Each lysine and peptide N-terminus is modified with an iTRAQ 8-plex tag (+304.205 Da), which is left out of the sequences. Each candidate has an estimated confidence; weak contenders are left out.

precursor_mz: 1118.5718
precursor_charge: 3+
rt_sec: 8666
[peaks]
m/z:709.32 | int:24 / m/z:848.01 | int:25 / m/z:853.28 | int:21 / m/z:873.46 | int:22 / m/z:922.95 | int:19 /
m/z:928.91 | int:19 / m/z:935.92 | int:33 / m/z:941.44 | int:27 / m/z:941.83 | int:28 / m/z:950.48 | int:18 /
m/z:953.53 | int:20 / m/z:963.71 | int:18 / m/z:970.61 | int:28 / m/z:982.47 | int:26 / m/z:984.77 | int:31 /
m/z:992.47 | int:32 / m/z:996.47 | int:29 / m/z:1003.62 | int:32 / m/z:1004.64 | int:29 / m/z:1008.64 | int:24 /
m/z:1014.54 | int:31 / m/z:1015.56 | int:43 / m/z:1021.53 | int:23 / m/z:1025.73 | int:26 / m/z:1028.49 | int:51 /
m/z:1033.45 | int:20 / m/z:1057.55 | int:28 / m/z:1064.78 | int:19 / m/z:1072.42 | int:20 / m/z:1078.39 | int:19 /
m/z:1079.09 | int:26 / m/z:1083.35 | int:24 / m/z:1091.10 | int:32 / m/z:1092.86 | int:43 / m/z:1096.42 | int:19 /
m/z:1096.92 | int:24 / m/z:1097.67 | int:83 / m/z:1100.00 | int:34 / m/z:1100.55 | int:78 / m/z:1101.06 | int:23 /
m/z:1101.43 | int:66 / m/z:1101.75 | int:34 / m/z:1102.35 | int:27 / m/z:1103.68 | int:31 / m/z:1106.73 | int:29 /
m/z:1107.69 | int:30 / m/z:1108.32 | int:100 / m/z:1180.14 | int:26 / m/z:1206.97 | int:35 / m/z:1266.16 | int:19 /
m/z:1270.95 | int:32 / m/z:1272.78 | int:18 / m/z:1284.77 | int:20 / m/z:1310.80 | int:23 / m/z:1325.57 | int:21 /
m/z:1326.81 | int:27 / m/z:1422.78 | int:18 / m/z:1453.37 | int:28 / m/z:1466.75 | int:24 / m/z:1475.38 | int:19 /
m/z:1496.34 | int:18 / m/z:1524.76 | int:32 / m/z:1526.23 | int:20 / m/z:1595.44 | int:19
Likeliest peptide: no reliable match

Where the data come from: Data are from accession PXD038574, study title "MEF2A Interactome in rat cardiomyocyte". The biological material was derived from Rattus norvegicus. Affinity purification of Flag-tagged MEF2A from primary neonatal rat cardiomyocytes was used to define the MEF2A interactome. Sample conditions: strain: Sprague Dawley; material: primary neonatal cardiomyocytes; treatment: anti-Flag immunoprecipitation; medium: DMEM/F12 with 10% fetal bovine serum; mixed conditions: 3 Flag-MEF2A transfected and 3 non-transfected control IPs. Protein cleavage by trypsin. The spectra come from Orbitrap Fusion, and fragmentation was by CID. Low-resolution MS/MS; allow 0.5 m/z on fragment masses.